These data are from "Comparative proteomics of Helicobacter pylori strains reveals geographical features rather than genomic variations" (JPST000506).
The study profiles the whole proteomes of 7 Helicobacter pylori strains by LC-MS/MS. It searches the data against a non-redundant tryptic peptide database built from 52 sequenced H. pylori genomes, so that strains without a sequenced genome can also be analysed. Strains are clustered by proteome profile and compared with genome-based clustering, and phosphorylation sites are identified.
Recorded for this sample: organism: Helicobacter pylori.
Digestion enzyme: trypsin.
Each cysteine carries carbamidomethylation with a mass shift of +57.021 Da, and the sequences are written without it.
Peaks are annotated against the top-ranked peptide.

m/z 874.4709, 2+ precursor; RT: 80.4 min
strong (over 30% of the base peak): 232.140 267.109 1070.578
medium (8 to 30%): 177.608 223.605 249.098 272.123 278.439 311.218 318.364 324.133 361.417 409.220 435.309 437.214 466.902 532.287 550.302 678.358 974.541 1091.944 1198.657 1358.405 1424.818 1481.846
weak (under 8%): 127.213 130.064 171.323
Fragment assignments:
| m/z | ion |
|---|---|
| 1070.58 | y10 |
| 232.14 | y2 |
| 267.11 | b2 |
| 249.10 | b2-H2O |
| 324.13 | b3 |
| 437.21 | b4 |
| 1198.66 | y11 |
| 550.30 | b5 |
| 1481.85 | y14 |
| 1424.82 | y13 |
| 678.36 | b6 |
| 532.29 | b5-H2O |
| 409.22 | a4 |
First choice: EHGLLQPVLVVSEN(deam)GR, 90%
Mods: deamidation on N14
Formula: C76H126N22O25
Calculated monoisotopic mass: 1746.9264 Da
Error: +0.5 ppm
Source protein: Probable chromosome-partitioning protein ParB (parB, O25758)
Protein positions: 66-81
Organism: Helicobacter pylori
Stretches of unproven order: E1-H2, P7-N14, G15-R16